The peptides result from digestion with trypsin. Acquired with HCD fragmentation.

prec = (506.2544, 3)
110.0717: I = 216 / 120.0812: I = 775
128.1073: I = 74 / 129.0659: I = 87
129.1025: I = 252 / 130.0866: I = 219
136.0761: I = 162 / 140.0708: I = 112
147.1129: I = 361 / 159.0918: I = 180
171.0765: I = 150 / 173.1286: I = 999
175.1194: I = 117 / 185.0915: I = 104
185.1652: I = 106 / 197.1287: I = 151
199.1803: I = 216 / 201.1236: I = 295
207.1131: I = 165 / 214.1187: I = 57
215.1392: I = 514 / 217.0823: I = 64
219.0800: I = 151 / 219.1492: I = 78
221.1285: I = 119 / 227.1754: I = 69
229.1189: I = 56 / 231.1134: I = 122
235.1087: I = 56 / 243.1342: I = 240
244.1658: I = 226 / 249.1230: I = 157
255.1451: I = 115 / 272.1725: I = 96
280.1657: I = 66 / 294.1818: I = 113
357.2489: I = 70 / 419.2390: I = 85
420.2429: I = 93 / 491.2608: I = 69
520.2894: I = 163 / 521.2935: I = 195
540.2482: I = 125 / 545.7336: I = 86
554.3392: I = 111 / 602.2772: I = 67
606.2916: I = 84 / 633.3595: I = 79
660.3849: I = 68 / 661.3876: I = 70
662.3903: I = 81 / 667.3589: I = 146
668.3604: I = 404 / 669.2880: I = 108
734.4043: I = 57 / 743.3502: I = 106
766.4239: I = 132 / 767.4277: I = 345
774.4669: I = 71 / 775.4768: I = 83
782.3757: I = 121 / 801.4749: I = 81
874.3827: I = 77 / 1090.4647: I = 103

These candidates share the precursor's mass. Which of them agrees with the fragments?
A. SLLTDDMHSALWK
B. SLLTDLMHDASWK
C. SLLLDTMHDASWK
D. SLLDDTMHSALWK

Candidate C.

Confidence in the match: near certain, 99%
Fragment annotation:
| m/z | ion |
|---|---|
| 110.0717 | imm(H) |
| 129.1025 | y1-18 |
| 130.0866 | y1-17 |
| 147.1129 | y1 |
| 159.0918 | imm(W) |
| 173.1286 | a2 |
| 201.1236 | b2 |
| 491.2608 | y4 |
| 545.7336 | y9^2 |
| 602.2772 | y10^2 |
| 606.2916 | y5 |
| 743.3502 | y6 |
| 874.3827 | y7 |
| 1090.4647 | y9 |